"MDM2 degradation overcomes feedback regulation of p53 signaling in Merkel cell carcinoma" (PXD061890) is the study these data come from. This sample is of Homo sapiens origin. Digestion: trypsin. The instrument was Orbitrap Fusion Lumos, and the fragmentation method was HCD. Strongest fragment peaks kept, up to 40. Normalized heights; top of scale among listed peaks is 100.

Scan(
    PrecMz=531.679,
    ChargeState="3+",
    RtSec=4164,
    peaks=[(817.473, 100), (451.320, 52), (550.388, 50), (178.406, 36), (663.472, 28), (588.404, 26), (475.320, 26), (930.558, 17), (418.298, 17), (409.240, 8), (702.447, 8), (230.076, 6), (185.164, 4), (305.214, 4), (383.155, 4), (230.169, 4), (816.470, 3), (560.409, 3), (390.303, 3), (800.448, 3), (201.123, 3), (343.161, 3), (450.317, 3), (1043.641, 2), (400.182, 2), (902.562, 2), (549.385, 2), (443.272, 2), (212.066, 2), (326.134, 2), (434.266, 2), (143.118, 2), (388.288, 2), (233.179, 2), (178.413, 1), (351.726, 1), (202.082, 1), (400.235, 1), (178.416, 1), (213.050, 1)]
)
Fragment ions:
451.320,y1
550.388,y2
663.472,y3
418.298,b1
475.320,b2
588.404,b3
702.447,b4
817.473,b5
930.558,b6
1043.641,b7
800.448,b5-NH3
390.303,a1
560.409,a3
902.562,a6
202.082,int ND-CO
230.076,int ND
343.161,int LND
400.182,int GLND
305.214,cleaved tag
What it could be:
  (+304.21)-LGLNDILVK(+304.21)	99%
Mods: a TMTpro tag on the N-terminus and a TMTpro tag on K9 | Explained intensity: 81% | Bond coverage: 8 of 8 | Residues whose order the peaks leave open: none